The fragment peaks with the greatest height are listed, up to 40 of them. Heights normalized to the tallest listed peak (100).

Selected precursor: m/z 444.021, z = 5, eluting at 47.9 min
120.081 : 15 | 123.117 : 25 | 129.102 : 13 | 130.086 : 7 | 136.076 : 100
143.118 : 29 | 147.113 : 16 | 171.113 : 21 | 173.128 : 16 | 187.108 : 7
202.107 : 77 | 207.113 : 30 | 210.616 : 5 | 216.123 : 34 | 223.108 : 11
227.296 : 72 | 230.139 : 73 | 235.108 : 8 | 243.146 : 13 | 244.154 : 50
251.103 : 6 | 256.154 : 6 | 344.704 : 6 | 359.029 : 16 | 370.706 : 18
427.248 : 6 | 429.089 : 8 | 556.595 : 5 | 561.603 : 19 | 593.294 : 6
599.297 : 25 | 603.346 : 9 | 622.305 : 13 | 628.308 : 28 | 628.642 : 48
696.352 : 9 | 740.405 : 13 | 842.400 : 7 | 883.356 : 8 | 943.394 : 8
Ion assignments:
m/z 147.11: y1 +K
m/z 603.35: y5
m/z 740.41: y6 +H
m/z 370.71: y6++
m/z 427.25: y7++ +I
m/z 696.35: y11++
m/z 561.60: y14+++ +N[-17.0265]GH
m/z 599.30: y15+++ +L
m/z 628.31: y16+++ +S
m/z 171.11: b2 +VA
m/z 129.10: y1-H2O
m/z 130.09: y1-NH3
m/z 143.12: a2
m/z 120.08: imm(F)
m/z 136.08: imm(Y)
m/z 628.64: y16+++ isotope
Possible identities:
  VAYSLN[-17.0265]GHEFDFIHDVNKK [0.65]

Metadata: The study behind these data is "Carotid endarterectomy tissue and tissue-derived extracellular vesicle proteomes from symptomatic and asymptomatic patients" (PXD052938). Material from Homo sapiens was analysed. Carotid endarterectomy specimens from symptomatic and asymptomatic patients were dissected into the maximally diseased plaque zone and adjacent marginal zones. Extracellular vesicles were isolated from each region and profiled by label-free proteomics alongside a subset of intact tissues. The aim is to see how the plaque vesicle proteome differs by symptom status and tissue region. Digestion protease: trypsin. Fragmentation was carried out by HCD, with Orbitrap Exploris 480 as the instrument.